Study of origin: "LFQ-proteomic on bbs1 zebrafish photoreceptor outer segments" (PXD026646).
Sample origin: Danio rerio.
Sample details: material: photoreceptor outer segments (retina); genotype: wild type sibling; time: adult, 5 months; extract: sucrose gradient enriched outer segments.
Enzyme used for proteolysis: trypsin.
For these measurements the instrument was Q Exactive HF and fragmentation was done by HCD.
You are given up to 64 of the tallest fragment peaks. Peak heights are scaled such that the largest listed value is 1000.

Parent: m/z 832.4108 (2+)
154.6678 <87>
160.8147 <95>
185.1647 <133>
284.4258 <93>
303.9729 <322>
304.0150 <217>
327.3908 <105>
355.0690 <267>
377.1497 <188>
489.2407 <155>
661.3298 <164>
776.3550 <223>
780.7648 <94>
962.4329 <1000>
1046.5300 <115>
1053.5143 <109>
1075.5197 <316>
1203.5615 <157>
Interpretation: LVTM(ox)QIWDTAGQER (prob. 90%)
Modified residues: oxidation on M4
Calculated mass: 1662.8036 Da
Intensity explained: 61%
Explained peaks: a2 185.1647, internal-TM(ox)Q 377.1497, y4 489.2407, y6 661.3298, y7 776.3550, y8 962.4329, y9 1075.5197, y10 1203.5615